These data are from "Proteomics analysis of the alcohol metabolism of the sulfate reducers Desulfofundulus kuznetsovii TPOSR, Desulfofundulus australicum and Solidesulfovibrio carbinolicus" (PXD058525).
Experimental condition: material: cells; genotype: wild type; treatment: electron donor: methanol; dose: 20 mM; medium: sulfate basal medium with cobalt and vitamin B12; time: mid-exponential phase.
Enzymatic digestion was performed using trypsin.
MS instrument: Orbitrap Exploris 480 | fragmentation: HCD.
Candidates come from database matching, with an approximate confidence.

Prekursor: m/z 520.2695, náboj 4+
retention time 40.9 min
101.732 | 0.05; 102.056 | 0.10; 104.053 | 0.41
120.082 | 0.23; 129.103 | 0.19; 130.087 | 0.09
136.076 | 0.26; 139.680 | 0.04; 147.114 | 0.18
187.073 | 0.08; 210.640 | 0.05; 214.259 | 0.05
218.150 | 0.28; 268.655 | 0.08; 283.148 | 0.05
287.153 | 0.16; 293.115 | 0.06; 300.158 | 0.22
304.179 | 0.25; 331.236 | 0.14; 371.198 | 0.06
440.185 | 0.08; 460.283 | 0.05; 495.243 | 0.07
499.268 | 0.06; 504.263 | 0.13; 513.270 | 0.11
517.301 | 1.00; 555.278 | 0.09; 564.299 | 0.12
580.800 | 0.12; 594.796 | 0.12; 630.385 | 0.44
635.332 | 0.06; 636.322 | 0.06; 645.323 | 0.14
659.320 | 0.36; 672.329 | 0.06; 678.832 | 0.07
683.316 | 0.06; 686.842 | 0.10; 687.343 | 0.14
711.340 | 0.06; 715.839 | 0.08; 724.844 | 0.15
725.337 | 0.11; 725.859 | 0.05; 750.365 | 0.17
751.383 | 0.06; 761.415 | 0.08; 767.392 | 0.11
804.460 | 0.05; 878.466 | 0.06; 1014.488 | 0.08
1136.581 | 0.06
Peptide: FRPYADKFYEMLGELAK
Reliability: 99%
Mods: none
Monoisotopic mass: 2077.0343 Da
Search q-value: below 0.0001
Measured neutral mass: 2077.049 Da
Order not fixed by the main ion series: F1-R2, P3-Y4
Peak annotations: 102.056 -> imm. E | 104.053 -> imm. M | 120.082 -> imm. F | 129.103 -> y(1)-H2O | 130.087 -> y(1)-NH3 | 136.076 -> imm. Y | 147.114 -> y(1) | 187.073 -> int(AD) | 218.150 -> y(2) | 287.153 -> b(2)-NH3 | 293.115 -> int(YE) | 300.158 -> int(LGE) | 304.179 -> b(2) | 331.236 -> y(3) | 371.198 -> int(GELA) | 440.185 -> int(FYE) | 460.283 -> y(4) | 504.263 -> b(8)-H2O^2+ | 513.270 -> b(8)^2+ | 517.301 -> y(5) | 564.299 -> b(4) | 594.796 -> b(9)^2+ | 630.385 -> y(6) | 635.332 -> b(5) | 659.320 -> b(10)^2+ | 715.839 -> b(11)-H2O^2+ | 724.844 -> b(11)^2+ | 750.365 -> b(6) | 761.415 -> y(7) | 878.466 -> b(7)